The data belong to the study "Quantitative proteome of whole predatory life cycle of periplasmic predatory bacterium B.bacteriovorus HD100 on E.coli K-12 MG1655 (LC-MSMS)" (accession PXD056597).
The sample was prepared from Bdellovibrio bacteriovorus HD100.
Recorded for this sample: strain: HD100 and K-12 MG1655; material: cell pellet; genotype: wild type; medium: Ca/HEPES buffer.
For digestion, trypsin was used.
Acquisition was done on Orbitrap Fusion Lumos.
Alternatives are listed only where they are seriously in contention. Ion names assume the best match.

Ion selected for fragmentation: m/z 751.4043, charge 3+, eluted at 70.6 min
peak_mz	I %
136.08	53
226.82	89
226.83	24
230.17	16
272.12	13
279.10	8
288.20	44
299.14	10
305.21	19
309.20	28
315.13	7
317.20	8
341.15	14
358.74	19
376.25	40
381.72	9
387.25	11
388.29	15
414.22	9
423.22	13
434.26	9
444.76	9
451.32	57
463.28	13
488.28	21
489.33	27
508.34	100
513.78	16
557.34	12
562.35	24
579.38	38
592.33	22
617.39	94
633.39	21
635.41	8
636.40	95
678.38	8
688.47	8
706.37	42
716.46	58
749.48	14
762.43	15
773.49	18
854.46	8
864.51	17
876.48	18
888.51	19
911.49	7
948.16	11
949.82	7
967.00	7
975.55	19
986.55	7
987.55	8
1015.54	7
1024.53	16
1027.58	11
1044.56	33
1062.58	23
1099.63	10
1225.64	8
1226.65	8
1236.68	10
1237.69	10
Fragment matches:
- y1, 451.32
- y2, 508.34
- y3, 579.38
- y4, 636.40
- y5, 749.48
- y6, 864.51
- y7, 1027.58
- b1, 376.25
- b2, 489.33
- b3, 617.39
- b4, 716.46
- b5, 773.49
- b6, 888.51
- b7, 975.55
- b8, 1062.58
- b9, 1225.64
- y3-NH3, 562.35
- b8-H2O, 1044.56
- a4, 688.47
- internal VGD, 272.12
- internal YD, 279.10
- Y immonium, 136.08
- tag ion, 305.21
Likeliest peptide: [TMTpro]-ALQVGDSSYYDLGAGK[TMTpro] (very strong)
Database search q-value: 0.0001